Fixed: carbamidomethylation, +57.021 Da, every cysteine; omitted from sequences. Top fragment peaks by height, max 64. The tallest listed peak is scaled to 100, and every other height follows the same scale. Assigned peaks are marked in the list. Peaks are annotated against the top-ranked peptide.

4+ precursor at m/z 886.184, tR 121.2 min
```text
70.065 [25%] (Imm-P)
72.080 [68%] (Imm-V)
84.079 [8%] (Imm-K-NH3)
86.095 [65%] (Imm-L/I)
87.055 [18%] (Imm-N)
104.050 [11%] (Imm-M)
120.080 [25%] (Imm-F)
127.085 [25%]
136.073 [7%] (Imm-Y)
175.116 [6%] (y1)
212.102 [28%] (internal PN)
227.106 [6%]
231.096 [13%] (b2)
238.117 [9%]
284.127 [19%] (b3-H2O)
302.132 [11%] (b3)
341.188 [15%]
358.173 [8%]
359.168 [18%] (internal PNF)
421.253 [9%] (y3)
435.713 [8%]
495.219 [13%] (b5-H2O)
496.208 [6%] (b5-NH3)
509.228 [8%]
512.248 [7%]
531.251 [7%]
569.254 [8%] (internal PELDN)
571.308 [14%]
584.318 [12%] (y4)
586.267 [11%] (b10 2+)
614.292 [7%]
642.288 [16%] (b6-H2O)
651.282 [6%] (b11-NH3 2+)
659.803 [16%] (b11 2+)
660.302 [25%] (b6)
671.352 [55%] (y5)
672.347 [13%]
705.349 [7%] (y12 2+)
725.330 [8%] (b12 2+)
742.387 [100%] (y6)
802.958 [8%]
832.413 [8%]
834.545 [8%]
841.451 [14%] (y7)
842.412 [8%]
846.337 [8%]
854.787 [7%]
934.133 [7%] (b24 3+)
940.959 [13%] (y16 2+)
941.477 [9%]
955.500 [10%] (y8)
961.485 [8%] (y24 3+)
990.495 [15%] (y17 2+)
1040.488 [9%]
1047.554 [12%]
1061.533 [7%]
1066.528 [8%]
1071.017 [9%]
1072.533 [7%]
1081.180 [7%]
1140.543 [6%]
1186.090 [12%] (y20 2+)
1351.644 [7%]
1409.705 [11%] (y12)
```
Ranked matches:
  ETAPNFPDQK(carb)FMLVDDKLPELDNVASYVFR | fairly confident
Mods: carbamylation on K10
Elemental formula: C160H241N39O50S
Backbone bonds with an ion: 16 of 29
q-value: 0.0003
From protein: ABC transporter (HFX_1477, I3R4M5)

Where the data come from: Sample from Haloferax mediterranei ATCC 33500. Sample details: strain: R-4 (ATCC 33500); material: membrane fraction (detergent micelles); genotype: wild type; treatment: anaerobic with 50 mM nitrate (denitrifying); time: 6 days anaerobic incubation; medium: 20% salt water with 0.5% yeast extract; extract: Triton X-100 solubilised membrane proteins; method: reversed-phase peptide LC, positive ESI QTOF, Auto MS/MS. Protein cleavage by trypsin. Fragmentation method: CID.